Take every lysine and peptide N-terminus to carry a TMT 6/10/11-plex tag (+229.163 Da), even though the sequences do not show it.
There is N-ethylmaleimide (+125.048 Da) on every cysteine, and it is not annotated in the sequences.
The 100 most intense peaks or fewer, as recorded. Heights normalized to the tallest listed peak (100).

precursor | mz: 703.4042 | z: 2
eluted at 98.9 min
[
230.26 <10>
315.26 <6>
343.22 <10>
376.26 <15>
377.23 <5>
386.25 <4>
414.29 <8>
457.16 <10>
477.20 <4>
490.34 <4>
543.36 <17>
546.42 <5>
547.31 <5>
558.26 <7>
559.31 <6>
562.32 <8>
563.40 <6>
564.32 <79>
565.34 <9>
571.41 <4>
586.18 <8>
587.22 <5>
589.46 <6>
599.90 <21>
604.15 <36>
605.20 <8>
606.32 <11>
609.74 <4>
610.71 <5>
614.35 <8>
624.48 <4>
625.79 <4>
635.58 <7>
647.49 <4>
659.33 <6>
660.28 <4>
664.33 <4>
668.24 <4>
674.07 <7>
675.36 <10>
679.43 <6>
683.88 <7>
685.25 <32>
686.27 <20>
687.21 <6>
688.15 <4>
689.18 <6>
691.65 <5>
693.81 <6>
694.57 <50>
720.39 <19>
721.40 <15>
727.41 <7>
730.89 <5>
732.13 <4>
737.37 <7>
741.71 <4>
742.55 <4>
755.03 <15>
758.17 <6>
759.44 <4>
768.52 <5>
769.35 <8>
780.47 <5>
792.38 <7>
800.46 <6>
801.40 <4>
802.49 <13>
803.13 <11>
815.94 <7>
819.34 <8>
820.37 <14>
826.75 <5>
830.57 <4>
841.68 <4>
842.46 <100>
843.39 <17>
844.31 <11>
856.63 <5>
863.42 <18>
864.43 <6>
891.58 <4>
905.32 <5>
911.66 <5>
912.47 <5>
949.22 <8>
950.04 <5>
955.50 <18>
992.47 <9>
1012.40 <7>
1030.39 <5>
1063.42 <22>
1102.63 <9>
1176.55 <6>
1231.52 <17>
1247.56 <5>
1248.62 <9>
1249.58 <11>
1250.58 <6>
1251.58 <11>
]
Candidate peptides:
1) LAEALDLFER (0.99)
Formula: C61[13C]4H105N14[15N]O19
Intensity explained: 40%
Species: Mus musculus
Order not shown by the fragments: none
Interpreted peaks: 564.32 (y4+); 792.38 (y6+); 863.42 (y7+); 992.47 (y8+); 1063.42 (y9+); 343.22 (b1+); 414.29 (b2+); 543.36 (b3+); 614.35 (b4+); 727.41 (b5+); 842.46 (b6+); 955.50 (b7+); 1102.63 (b8+); 1231.52 (b9+); 315.26 (a1+); 386.25 (a2+); 694.57 (precursor-H2O++); 565.34 (y4+ M+1); 843.39 (b6+ M+1); 864.43 (y7+ M+1)

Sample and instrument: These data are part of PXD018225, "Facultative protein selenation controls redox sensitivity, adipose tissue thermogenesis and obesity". The sample was obtained from Mus musculus. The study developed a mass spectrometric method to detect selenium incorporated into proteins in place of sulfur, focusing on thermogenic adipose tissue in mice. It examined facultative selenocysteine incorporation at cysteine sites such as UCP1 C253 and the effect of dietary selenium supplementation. The protease here was trypsin. Acquisition: CID on LTQ Orbitrap Velos. MS2 resolution: low (0.5 m/z tolerance).